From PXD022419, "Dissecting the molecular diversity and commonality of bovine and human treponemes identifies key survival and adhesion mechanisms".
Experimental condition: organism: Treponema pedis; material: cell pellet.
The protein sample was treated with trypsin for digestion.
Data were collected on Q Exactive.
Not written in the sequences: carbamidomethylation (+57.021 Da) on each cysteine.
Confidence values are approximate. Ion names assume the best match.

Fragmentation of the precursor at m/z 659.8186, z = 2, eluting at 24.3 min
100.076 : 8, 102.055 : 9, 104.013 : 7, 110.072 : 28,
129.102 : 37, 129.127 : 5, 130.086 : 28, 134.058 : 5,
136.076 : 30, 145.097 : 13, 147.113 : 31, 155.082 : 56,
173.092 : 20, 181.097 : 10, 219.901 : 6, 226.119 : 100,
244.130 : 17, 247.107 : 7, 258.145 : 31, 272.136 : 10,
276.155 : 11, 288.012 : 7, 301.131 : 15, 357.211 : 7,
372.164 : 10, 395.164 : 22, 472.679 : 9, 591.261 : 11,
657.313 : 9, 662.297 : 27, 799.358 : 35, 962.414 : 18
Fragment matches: {"b3-H2O": 226.119, "b2-H2O": 155.082, "y1-H2O": 129.102, "y7": 799.358, "y1": 147.113, "y2-H2O": 258.145, "imm(Y)": 136.076, "y1-NH3": 130.086, "imm(H)": 110.072, "y6": 662.297, "internal-HAAD": 395.164, "b2": 173.092, "y8": 962.414, "b3": 244.130, "internal-YH": 301.131, "a2": 145.097, "y5": 591.261, "y2": 276.155, "internal-YHA": 372.164, "imm(E)": 102.055, "b4": 357.211}
Leading candidate: ATALYHAADEEK
Certainty: secure, 99%
Not ruled out: n/a
Modifications: none; Formula: C57H87N15O21; Monoisotopic mass: 1317.6201 Da; Error: +1.9 ppm; Backbone bonds with an ion: 8 of 11; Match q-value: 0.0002; Residues the ladder does not order: A1-T2, A8-E10